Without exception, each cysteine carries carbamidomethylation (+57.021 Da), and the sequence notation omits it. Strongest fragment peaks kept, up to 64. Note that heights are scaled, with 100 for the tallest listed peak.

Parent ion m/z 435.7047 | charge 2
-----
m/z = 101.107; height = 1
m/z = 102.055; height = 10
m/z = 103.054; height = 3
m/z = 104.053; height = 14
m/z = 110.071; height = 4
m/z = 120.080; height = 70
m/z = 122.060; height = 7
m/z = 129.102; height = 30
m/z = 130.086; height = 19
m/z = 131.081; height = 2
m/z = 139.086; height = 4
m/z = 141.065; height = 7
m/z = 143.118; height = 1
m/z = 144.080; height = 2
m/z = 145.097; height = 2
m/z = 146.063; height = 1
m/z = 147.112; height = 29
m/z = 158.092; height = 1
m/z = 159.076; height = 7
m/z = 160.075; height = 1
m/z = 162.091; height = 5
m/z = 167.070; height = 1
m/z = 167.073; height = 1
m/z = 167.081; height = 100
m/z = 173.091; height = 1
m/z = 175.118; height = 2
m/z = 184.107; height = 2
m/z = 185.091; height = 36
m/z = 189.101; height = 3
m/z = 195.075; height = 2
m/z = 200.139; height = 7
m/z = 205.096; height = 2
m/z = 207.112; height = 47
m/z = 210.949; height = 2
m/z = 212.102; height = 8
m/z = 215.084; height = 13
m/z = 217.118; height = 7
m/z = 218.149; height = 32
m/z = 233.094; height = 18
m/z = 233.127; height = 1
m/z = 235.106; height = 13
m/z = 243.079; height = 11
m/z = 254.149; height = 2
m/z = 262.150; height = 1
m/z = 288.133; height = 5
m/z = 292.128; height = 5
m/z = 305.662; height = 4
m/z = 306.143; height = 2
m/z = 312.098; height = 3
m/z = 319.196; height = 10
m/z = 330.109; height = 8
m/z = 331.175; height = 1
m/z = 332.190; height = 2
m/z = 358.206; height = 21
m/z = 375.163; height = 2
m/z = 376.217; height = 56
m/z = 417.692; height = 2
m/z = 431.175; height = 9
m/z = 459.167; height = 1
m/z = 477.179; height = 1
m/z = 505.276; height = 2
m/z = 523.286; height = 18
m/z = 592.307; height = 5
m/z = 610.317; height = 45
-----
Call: EMSFGTAK (almost certain)
Chemical formula: C37H59N9O13S
Theoretical neutral mass: 869.3953 Da
Precursor error: -0.5 ppm
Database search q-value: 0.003
Protein: T-complex protein 1 subunit epsilon (Bma-cct-5, A0A4E9F855)
Organism: Brugia malayi
Stretches of unproven order: E1-M2
Fragment ions:
-----
m/z = 101.107; height = 1; id = K immonium
m/z = 102.055; height = 10; id = a1+
m/z = 103.054; height = 3; id = unknown
m/z = 104.053; height = 14; id = M immonium
m/z = 110.071; height = 4; id = unknown
m/z = 120.080; height = 70; id = F immonium
m/z = 122.060; height = 7; id = unknown
m/z = 129.102; height = 30; id = y1-H2O+
m/z = 130.086; height = 19; id = y1-NH3+
m/z = 131.081; height = 2; id = GT-CO internal
m/z = 139.086; height = 4; id = unknown
m/z = 141.065; height = 7; id = GT-H2O internal
m/z = 143.118; height = 1; id = unknown
m/z = 144.080; height = 2; id = unknown
m/z = 145.097; height = 2; id = TA-CO internal
m/z = 146.063; height = 1; id = unknown
m/z = 147.112; height = 29; id = y1+
m/z = 158.092; height = 1; id = unknown
m/z = 159.076; height = 7; id = GT internal
m/z = 160.075; height = 1; id = unknown
m/z = 162.091; height = 5; id = unknown
m/z = 167.070; height = 1; id = unknown
m/z = 167.073; height = 1; id = unknown
m/z = 167.081; height = 100; id = unknown
m/z = 173.091; height = 1; id = TA internal
m/z = 175.118; height = 2; id = unknown
m/z = 184.107; height = 2; id = unknown
m/z = 185.091; height = 36; id = unknown
m/z = 189.101; height = 3; id = unknown
m/z = 195.075; height = 2; id = unknown
m/z = 200.139; height = 7; id = y2-H2O+
m/z = 205.096; height = 2; id = FG internal
m/z = 207.112; height = 47; id = SF-CO internal
m/z = 210.949; height = 2; id = unknown
m/z = 212.102; height = 8; id = unknown
m/z = 215.084; height = 13; id = unknown
m/z = 217.118; height = 7; id = unknown
m/z = 218.149; height = 32; id = y2+
m/z = 233.094; height = 18; id = a2+
m/z = 233.127; height = 1; id = unknown
m/z = 235.106; height = 13; id = SF internal
m/z = 243.079; height = 11; id = b2-H2O+
m/z = 254.149; height = 2; id = unknown
m/z = 262.150; height = 1; id = unknown
m/z = 288.133; height = 5; id = FGT-H2O internal
m/z = 292.128; height = 5; id = SFG internal
m/z = 305.662; height = 4; id = y6++
m/z = 306.143; height = 2; id = FGT internal
m/z = 312.098; height = 3; id = unknown
m/z = 319.196; height = 10; id = y3+
m/z = 330.109; height = 8; id = b3-H2O+
m/z = 331.175; height = 1; id = unknown
m/z = 332.190; height = 2; id = unknown
m/z = 358.206; height = 21; id = y4-H2O+
m/z = 375.163; height = 2; id = unknown
m/z = 376.217; height = 56; id = y4+
m/z = 417.692; height = 2; id = unknown
m/z = 431.175; height = 9; id = unknown
m/z = 459.167; height = 1; id = unknown
m/z = 477.179; height = 1; id = b4-H2O+
m/z = 505.276; height = 2; id = y5-H2O+
m/z = 523.286; height = 18; id = y5+
m/z = 592.307; height = 5; id = y6-H2O+
m/z = 610.317; height = 45; id = y6+
-----

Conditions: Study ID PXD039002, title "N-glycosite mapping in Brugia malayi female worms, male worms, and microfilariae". The sample was obtained from Brugia malayi. Digested with trypsin. Data were collected with HCD fragmentation on Q Exactive.